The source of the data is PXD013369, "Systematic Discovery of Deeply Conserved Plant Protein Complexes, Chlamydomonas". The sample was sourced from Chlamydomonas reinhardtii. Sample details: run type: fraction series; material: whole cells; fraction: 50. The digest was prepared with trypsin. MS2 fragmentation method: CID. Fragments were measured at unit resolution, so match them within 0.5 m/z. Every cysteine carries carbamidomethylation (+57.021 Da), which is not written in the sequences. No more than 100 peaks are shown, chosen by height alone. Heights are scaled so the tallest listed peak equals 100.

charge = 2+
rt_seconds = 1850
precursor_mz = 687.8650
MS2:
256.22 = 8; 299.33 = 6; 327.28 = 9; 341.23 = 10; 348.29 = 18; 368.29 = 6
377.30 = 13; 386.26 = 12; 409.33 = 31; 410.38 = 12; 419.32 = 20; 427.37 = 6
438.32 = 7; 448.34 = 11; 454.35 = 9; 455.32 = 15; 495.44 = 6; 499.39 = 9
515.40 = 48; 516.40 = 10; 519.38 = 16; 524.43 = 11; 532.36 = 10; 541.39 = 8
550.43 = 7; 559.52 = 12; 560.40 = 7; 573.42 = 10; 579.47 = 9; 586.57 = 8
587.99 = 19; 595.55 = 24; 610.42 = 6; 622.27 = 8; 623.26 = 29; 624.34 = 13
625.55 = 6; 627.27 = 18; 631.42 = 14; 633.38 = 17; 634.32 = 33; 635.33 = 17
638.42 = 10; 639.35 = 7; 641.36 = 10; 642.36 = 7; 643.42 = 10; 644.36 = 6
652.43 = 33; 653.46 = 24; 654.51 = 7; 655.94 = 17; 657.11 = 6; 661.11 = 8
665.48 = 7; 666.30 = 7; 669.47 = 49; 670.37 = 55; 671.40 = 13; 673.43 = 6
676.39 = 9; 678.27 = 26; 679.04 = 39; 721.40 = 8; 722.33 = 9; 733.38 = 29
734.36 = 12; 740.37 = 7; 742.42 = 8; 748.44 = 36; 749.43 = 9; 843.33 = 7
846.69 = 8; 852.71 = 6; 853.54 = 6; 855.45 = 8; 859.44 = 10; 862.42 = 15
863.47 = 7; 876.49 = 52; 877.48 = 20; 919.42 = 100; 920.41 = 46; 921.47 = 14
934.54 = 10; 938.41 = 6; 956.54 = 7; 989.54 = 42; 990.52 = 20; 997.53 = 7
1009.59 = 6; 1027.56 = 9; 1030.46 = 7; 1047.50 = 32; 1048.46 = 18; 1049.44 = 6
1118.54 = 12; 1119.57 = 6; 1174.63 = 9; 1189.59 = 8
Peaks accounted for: [(348.29, "y3 +SNK"), (419.32, "y4 +A"), (532.36, "y5 +L"), (633.38, "y6 +T"), (748.44, "y7 +D"), (876.49, "y8 +Q"), (989.54, "y9 +L"), (495.44, "y9^2"), (559.52, "y10^2 +Q"), (1174.63, "y11 +G"), (587.99, "y11^2"), (631.42, "y12^2 +S"), (386.26, "b4"), (499.39, "b5 +L"), (742.42, "b7 +QD"), (843.33, "b8 +T"), (956.54, "b9 +L"), (1027.56, "b10 +A"), (859.44, "y8-17"), (368.29, "b4-18"), (610.42, "b6-17"), (1009.59, "b10-18"), (679.04, "precursor-18^2"), (749.43, "y7 isotope"), (877.48, "y8 isotope"), (990.52, "y9 isotope")]
Candidate sequences:
1. LSGQLQDTLASNK	0.99
PTMs: none
Molecular formula: C57H99N17O22
Matched intensity: 27%
Protein match: Antiviral helicase (CHLRE_11g482483v5, A0A2K3D8T8)
Neutral mass: 1373.715 Da